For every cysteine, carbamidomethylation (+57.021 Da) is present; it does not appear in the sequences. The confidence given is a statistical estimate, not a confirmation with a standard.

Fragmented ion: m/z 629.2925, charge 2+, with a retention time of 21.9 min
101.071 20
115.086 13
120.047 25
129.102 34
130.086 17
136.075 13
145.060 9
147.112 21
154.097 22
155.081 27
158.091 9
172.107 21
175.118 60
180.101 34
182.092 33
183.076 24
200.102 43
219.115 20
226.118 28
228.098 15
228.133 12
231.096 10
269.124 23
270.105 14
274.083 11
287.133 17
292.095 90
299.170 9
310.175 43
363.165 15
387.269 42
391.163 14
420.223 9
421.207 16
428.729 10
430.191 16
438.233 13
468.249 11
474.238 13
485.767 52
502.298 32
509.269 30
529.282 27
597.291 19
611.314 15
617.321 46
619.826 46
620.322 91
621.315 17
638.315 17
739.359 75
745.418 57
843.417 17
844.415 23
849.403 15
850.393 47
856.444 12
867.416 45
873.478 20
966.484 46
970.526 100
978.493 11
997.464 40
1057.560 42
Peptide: SGM(ox)VQTEAQYK
Reliability: 99%
Mods: oxidation on M3 | Elemental formula: C52H84N14O20S | Calculated mass: 1256.5707 Da | Bonds covered: 9 of 10 | Taxon: Mytilus edulis | Stretches of unproven order: S1-G2
Fragment annotation:
147.11  y1
310.18  y2
438.23  y3
509.27  y4
638.32  y5
739.36  y6
867.42  y7
966.48  y8
145.06  b2
292.10  b3
391.16  b4
129.10  y1-H2O
130.09  y1-NH3
420.22  y3-H2O
421.21  y3-NH3
849.40  y7-H2O
850.39  y7-NH3
228.10  b3-CH4SO
274.08  b3-H2O
363.17  a4
597.29  p-CH4SO 2+
430.19  int(QTEA)
101.07  imm Q
136.08  imm Y

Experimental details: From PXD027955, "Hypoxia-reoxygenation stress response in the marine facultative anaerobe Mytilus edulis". The origin of the sample is Mytilus edulis. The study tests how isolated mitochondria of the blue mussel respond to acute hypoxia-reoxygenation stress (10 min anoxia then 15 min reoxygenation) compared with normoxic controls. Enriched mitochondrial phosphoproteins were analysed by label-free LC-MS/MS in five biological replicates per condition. Experimental condition: material: digestive gland mitochondria; extract: phosphoprotein enrichment; treatment: hypoxia-reoxygenation (10 min anoxia, 15 min reoxygenation). Protein digestion was performed with trypsin. The instrument used was Q Exactive.